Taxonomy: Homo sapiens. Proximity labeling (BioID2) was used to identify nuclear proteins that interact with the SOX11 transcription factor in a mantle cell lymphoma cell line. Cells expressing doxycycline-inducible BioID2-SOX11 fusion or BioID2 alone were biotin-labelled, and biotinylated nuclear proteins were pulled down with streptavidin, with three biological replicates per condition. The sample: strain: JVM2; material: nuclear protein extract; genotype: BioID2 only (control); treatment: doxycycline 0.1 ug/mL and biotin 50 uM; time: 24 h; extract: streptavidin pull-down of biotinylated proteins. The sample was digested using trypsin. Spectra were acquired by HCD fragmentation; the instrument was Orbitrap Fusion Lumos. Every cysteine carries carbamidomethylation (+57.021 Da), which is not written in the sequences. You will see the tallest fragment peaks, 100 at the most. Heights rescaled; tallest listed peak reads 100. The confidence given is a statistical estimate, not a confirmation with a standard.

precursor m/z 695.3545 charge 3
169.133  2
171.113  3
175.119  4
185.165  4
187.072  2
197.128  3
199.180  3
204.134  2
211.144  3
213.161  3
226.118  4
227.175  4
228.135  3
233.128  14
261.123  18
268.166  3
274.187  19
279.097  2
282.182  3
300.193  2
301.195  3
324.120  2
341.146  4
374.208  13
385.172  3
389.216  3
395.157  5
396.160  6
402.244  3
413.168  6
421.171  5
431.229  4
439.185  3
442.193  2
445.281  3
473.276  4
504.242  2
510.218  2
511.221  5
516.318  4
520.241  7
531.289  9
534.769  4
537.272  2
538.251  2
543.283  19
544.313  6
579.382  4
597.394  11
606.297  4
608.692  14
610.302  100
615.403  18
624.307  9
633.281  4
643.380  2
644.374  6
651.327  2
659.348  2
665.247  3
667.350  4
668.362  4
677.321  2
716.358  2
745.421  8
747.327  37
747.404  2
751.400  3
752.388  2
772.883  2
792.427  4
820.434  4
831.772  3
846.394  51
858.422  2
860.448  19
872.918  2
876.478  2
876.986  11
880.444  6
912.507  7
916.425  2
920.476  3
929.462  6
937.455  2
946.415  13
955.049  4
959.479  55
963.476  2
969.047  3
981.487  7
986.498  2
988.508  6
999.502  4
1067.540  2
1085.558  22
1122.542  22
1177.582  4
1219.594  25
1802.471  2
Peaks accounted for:
- y1, 175.119
- y3, 402.244
- y4, 531.289
- y5, 644.374
- y6, 745.421
- y7, 860.448
- y8, 988.508
- y9, 1085.558
- y9++, 543.283
- b2, 226.118
- b6, 668.362
- b9, 999.502
- y9-H2O, 1067.540
- y9-NH3++, 534.769
- b4-NH3, 439.185
- b5-H2O, 537.272
- b5-NH3, 538.251
- b7-H2O, 751.400
- b7-NH3, 752.388
- b8-H2O, 880.444
- b9-H2O, 981.487
Peptide candidates: {"QPETVLTETPQDTIELNR": "99%"}
Chemical formula: C88H146N24O34; Calculated mass: 2083.0433 Da; Error: -0.8 ppm; Matched intensity: 18%; Bonds covered: 10 of 17; Source protein: Cell division cycle protein 27 homolog (CDC27, P30260); Protein positions: 197-214; Species: Homo sapiens; Measured neutral mass: 2083.042 Da; Residues whose order the peaks leave open: Q1-P2, E3-L6, T7-T9, L16-N17